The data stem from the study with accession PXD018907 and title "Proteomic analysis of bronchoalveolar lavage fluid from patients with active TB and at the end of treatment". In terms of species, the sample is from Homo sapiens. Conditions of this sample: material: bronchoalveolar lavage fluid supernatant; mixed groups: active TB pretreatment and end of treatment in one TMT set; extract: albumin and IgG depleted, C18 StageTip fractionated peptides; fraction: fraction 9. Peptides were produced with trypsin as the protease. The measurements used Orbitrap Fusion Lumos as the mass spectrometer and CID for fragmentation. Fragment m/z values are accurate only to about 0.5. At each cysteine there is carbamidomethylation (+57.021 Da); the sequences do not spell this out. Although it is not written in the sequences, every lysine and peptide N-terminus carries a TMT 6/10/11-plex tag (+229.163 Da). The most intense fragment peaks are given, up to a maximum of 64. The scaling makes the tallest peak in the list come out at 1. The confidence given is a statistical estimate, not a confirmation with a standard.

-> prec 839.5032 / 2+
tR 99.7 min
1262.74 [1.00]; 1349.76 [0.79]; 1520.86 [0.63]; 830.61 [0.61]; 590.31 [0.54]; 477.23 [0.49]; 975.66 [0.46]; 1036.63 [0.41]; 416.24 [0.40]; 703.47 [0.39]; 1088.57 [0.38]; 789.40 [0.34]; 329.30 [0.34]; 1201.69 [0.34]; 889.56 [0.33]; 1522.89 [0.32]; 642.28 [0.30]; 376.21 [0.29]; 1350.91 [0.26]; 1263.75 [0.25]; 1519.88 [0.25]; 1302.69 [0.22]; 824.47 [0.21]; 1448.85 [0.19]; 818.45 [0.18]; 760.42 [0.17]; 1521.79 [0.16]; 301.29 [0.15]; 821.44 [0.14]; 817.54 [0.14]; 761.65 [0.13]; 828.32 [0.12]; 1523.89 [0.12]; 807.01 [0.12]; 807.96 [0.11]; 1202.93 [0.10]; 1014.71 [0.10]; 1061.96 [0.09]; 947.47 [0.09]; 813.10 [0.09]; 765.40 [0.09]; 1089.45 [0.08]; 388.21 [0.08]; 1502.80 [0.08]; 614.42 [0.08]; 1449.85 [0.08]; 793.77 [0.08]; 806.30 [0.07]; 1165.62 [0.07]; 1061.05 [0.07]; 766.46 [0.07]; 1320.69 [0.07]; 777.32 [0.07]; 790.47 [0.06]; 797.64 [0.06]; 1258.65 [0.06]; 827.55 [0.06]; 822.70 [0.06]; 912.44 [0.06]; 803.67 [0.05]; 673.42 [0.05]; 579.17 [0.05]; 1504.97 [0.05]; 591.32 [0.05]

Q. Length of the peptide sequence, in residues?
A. Number of residues: 10.

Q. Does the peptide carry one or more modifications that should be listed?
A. The answer is no.

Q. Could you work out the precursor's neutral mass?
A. Using (m/z − 1.00728) × 2, the mass is 1676.992 Da.

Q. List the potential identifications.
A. VSPEFWLLTK
Estimated probability: 99%
Alternatives: -

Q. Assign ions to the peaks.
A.
- 301.29: a(1)
- 329.30: b(1)
- 376.21: y(1)
- 388.21: a(2)
- 416.24: b(2)
- 477.23: y(2)
- 590.31: y(3)
- 591.32: y(3) M+1
- 614.42: a(4)
- 642.28: b(4)
- 703.47: y(4)
- 789.40: b(5)
- 790.47: b(5) M+1
- 830.61: parent-H2O(2+)
- 889.56: y(5)
- 947.47: a(6)
- 1036.63: y(6)
- 1088.57: b(7)
- 1089.45: b(7) M+1
- 1165.62: y(7)
- 1201.69: b(8)
- 1262.74: y(8)
- 1263.75: y(8) M+1
- 1302.69: b(9)
- 1349.76: y(9)
- 1350.91: y(9) M+1

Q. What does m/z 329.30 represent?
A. m/z 329.30: b(1), the first residue (V), charge 1+.